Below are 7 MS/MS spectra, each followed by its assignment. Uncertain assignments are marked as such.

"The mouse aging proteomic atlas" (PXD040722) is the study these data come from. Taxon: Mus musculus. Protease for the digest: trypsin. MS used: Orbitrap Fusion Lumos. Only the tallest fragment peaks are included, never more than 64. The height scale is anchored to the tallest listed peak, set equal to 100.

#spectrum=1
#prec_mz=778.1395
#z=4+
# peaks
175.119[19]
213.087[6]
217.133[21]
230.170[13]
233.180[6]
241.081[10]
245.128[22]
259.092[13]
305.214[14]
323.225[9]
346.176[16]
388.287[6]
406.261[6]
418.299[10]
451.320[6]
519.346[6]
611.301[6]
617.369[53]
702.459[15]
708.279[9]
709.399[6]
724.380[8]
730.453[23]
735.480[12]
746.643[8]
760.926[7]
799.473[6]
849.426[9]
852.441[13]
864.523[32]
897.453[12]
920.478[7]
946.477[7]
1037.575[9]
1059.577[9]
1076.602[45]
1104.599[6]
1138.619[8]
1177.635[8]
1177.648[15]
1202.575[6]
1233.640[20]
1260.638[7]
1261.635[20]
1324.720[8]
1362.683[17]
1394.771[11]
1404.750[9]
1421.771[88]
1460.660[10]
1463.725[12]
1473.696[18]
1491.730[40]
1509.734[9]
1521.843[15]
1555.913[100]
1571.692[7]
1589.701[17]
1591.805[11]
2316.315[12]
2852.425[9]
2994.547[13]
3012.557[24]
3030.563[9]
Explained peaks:
y1 +R	175.119
y3 +QK(+304.21)	735.480
y4 +E	864.523
y6 +PD	1076.602
y7 +T	1177.648
y8 +F	1324.720
y9 +P	1421.771
y10(2+) +V	760.926
b8	1202.575
b10 +EE	1460.660
b11 +E	1589.701
y6-NH3	1059.577
y9-NH3	1404.750
b3-H3PO4	617.369
b4-H3PO4	730.453
b5-H2O	897.453
b8-H3PO4	1104.599
b9-H3PO4	1233.640
b10-H3PO4	1362.683
b11-H3PO4	1491.730
b11-H2O	1571.692
int PD	213.087
int PF-CO	217.133
int EE-H2O	241.081
int PF	245.128
int EE	259.092
int PFT	346.176
tag ion	305.214
Rank 1: (+304.21)-RSS(+79.97)ISGTEEEEVPFTPDEQK(+304.21)R
Posterior probability: 0.50
Competing matches: (+304.21)-RS(+79.97)SISGTEEEEVPFTPDEQK(+304.21)R - 0.35; (+304.21)-RSSIS(+79.97)GTEEEEVPFTPDEQK(+304.21)R - 0.10
Observed mass: 3108.529 Da

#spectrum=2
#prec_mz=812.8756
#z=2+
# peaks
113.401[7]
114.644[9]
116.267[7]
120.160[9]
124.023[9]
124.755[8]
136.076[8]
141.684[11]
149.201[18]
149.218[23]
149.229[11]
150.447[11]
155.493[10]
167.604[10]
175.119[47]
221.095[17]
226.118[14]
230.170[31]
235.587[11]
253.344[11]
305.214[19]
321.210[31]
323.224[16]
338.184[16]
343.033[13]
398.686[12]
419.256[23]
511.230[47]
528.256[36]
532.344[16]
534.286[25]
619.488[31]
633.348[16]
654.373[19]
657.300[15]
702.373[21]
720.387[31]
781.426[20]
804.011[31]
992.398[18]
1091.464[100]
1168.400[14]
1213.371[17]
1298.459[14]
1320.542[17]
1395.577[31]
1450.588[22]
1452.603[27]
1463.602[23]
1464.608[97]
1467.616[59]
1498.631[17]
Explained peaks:
y1 +R	175.119
y2 +Y	338.184
y3 +W[+3.9949]	528.256
y4 +E	657.300
y7 +SVC[+45.9877]	992.398
y8 +V	1091.464
b2 +[+304.2071]-GG	419.256
b3 +D	534.286
b4 +V	633.348
b5 +S	720.387
y3-NH3	511.230
b5-H2O	702.373
Y immonium	136.076
tag ion	305.214
Rank 1: [+304.2071]-GGDVSVC[+45.9877]EW[+3.9949]YR
Posterior probability: 0.40
Competing matches: another sequence or form - 0.60
Observed mass: 1623.737 Da

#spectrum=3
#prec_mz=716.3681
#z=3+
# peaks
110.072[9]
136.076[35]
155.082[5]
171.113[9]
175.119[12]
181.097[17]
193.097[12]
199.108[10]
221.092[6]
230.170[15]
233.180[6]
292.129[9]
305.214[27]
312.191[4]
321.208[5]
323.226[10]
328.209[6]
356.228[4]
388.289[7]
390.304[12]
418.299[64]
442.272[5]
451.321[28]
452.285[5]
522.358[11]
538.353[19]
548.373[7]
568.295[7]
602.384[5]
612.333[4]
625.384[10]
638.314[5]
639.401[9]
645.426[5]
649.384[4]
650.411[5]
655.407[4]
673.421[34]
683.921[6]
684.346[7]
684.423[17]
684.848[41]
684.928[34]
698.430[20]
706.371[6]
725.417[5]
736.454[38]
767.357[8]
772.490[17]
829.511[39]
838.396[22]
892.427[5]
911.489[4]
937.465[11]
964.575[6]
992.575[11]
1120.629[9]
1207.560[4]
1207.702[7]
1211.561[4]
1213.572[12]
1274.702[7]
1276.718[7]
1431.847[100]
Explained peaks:
y1 +K[+304.2071]	451.321
y2 +S	538.353
y3 +T	639.401
y4 +P	736.454
b3 +[+304.2071]-M[+15.9949]AD	638.314
b4 +E	767.357
b5 +A	838.396
b6 +V	937.465
tag ion	305.214
Rank 1: [+304.2071]-M[+15.9949]ADEAVC[+45.9877]VGPAPTSK[+304.2071] as its M+1 isotope
Posterior probability: 0.90
From protein: Propionyl-CoA carboxylase alpha chain, mitochondrial (Pcca, Q91ZA3) | Observed mass: 2146.082 Da (M+1 peak)

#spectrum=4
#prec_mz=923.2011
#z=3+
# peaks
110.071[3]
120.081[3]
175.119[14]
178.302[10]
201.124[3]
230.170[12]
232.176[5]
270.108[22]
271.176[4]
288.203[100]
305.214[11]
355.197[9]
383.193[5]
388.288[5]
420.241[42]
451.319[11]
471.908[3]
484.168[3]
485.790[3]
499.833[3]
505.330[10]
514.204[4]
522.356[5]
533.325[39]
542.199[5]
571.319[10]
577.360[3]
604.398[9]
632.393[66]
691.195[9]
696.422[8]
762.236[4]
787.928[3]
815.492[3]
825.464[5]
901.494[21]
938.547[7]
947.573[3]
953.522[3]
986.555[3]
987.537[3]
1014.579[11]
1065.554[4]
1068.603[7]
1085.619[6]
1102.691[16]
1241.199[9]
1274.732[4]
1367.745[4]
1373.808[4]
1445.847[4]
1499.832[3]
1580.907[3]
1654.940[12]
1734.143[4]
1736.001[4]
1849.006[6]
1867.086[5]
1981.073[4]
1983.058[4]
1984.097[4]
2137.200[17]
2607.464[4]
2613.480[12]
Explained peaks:
y1 +R	175.119
y2 +I	288.203
y5 +PAD	571.319
y7 +K(+304.21)V	1102.691
y9 +GD	1274.732
y10 +V	1373.808
y13 +E(-18.01)VA	1654.940
y15 +IV	1867.086
y18(2+) +PGD	1068.603
b1 +(+304.21)-D	420.241
b2 +I	533.325
b3 +V	632.393
b6 +PGD	901.494
b7 +I	1014.579
y2-NH3	271.176
y14-H2O	1736.001
a2	505.330
a3	604.398
int PGD	270.108
int PGDI	383.193
tag ion	305.214
Rank 1: (+304.21)-DIVPGDIVE(-18.01)VAVGDK(+304.21)VPADIR
Posterior probability: 0.70
Competing matches: (+304.21)-DIVPGDIVE(-18.01)VAVGDK(+304.21)VPADLR - 0.20; another sequence or form - 0.10
Observed mass: 2766.581 Da

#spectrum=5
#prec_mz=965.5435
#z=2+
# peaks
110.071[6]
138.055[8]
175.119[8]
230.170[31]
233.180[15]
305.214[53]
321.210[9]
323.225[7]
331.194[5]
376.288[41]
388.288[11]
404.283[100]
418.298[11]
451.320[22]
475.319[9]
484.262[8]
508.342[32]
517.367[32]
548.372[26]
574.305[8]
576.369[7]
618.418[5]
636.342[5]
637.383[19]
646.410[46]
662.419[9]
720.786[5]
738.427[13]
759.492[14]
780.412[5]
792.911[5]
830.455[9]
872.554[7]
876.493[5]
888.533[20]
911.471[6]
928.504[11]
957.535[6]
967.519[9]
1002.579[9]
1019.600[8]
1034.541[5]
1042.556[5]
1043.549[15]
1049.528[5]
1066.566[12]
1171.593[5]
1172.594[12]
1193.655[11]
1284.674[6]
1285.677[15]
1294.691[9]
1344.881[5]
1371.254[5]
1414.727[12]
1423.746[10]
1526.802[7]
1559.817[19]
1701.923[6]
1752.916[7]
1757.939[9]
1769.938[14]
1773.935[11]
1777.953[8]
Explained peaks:
y1 +K(+304.21)	451.320
y2 +G	508.342
y3 +E	637.383
y4 +T	738.427
y5 +W(+3.99)	928.504
y6 +N	1042.556
y7 +E	1171.593
y8 +L	1284.674
y10 +IE	1526.802
b1 +(+304.21)-V	404.283
b2 +I	517.367
b3 +E	646.410
b4 +L	759.492
b5 +E	888.533
b6 +N	1002.579
y5-NH3	911.471
a1	376.288
a3	618.418
tag ion	305.214
Rank 1: (+304.21)-VIELENW(+3.99)TEGK(+304.21)
Posterior probability: 0.90
Cleavages seen: 10 of 10 | From protein: Ethylmalonyl-CoA decarboxylase (Echdc1, Q9D9V3) | Observed mass: 1929.072 Da

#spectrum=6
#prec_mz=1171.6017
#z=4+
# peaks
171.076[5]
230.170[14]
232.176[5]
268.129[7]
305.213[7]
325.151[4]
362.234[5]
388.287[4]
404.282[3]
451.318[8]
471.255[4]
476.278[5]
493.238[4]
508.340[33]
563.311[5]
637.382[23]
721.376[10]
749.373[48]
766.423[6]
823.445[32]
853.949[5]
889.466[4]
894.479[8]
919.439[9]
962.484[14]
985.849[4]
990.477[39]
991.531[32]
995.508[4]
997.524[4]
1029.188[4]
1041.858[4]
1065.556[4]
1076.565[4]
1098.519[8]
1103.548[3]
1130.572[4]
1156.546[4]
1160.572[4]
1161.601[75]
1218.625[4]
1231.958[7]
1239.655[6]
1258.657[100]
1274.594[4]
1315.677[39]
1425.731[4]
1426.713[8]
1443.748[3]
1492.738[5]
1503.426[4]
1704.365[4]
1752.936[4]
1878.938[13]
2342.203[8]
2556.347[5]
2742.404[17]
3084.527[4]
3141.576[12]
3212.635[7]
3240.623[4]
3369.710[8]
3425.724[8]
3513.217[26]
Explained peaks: nothing assigned
Rank 1: unassigned
Observed mass: 4682.378 Da

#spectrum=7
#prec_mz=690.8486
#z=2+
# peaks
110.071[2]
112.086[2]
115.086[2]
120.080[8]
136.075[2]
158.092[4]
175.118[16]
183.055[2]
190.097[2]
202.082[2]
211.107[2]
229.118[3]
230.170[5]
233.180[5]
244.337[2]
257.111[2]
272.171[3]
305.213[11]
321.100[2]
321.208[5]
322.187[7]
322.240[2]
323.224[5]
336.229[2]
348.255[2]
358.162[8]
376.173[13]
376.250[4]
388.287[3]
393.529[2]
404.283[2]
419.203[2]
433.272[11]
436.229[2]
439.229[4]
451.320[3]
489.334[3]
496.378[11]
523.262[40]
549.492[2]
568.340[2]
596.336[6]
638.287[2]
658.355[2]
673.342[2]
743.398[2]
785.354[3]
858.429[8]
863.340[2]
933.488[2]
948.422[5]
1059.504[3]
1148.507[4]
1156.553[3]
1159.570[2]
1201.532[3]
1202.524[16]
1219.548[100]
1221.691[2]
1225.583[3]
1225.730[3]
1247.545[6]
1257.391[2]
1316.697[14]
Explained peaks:
y1 +R	175.118
y2 +F	322.187
y3 +N	436.229
y4 +S	523.262
y5 +N(+0.98)	638.287
y6 +F	785.354
y7 +Y	948.422
b1 +(+304.21)-Q	433.272
b2 +Y	596.336
b3 +F	743.398
b4 +N(+0.98)	858.429
b6 +SN	1059.504
y1-NH3	158.092
y3-NH3	419.203
a2	568.340
R-NH3 immonium	112.086
F immonium	120.080
Y immonium	136.075
tag ion	305.213
Rank 1: (+304.21)-QYFN(+0.98)SNFR
Posterior probability: 0.99
Cleavages seen: 7 of 7 | From protein: Amine oxidase (Aoc1l3, Q6WIZ7) | Observed mass: 1379.683 Da